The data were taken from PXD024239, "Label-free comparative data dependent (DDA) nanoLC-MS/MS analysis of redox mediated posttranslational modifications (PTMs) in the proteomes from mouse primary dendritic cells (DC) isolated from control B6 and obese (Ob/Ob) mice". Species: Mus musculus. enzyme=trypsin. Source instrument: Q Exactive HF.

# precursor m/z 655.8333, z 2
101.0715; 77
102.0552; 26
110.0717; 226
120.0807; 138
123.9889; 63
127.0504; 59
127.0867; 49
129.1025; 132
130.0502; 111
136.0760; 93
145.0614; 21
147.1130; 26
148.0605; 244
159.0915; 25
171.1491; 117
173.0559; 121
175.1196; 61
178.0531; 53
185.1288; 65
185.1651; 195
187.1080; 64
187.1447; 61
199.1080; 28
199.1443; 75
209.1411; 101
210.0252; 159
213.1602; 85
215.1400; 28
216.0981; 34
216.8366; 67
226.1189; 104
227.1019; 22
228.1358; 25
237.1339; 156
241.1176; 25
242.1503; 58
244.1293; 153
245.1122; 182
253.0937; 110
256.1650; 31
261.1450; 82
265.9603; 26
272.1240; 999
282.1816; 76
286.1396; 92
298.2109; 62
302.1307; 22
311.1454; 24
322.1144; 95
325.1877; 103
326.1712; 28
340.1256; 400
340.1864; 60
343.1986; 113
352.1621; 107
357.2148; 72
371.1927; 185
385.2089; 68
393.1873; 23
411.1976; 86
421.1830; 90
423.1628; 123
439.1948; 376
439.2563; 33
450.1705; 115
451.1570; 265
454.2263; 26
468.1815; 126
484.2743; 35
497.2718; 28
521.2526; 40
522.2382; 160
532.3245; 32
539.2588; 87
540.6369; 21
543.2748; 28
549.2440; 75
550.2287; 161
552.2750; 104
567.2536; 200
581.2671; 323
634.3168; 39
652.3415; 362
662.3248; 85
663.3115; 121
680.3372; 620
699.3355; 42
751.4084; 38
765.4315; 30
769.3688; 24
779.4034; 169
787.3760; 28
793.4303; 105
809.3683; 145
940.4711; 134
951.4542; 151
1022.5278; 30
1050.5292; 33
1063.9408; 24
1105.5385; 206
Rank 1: GDVVLQSDHVIE
Match confidence: 99%
Also possible: none
Molecular formula: C56H91N15O21
Theoretical neutral mass: 1309.6514 Da
Share of listed intensity explained: 35%
Backbone bonds with an ion: 9 of 11
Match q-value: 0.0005
Organism: Mus musculus
Measured neutral mass: 1309.652 Da
Peptide ends: one end was not made by the enzyme
Order taken from the database: G1-D2, S7-D8
Labelled peaks: 101.0715 -> imm. Q; 102.0552 -> imm. E; 110.0717 -> imm. H; 130.0502 -> y1-H2O; 145.0614 -> a2; 148.0605 -> y1; 173.0559 -> b2; 244.1293 -> a3; 261.1450 -> y2; 272.1240 -> b3; 322.1144 -> SDH-H2O internal; 340.1256 -> SDH internal; 343.1986 -> a4; 352.1621 -> DHV internal; 371.1927 -> b4; 439.1948 -> SDHV internal; 468.1815 -> QSDH internal; 484.2743 -> b5; 497.2718 -> y4; 699.3355 -> y6; 940.4711 -> y8; 951.4542 -> b9; 1022.5278 -> a10; 1050.5292 -> b10